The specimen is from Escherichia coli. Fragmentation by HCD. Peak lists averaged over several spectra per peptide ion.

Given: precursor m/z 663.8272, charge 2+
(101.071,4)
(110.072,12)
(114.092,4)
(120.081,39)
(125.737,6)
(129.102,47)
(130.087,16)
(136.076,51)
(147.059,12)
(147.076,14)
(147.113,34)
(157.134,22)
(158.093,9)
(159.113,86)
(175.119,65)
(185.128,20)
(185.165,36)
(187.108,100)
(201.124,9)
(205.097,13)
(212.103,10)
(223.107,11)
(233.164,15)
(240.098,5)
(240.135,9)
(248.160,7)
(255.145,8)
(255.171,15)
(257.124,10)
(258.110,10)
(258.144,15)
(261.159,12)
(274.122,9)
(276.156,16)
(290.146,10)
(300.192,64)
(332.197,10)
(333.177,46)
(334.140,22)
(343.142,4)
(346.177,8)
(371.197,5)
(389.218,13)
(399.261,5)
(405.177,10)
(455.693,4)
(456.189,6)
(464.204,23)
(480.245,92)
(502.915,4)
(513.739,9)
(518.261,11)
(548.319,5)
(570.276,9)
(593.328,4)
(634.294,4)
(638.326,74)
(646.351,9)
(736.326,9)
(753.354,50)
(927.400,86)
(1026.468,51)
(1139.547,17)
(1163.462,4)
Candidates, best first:
1) SVIVC(cam)N(ox)GYKDR [very strong]
Modified residues: carbamidomethylation on C5 and oxidation on N6; Elemental formula: C55H91N17O19S; Calculated monoisotopic mass: 1325.6398 Da; Share of listed intensity explained: 33%; Species: Escherichia coli; Order taken from the database: S1-V2, C5-N6, G7-K9
Fragment ions:
  175.12 y1 +R
  290.15 y2 +D
  638.33 y5 +GYK
  187.11 b2 +SV
  300.19 b3 +I
  399.26 b4 +V
  158.09 y1-NH3
  455.69 y7-H2O++
  456.19 y7-NH3++
  159.11 a2
  136.08 immonium Y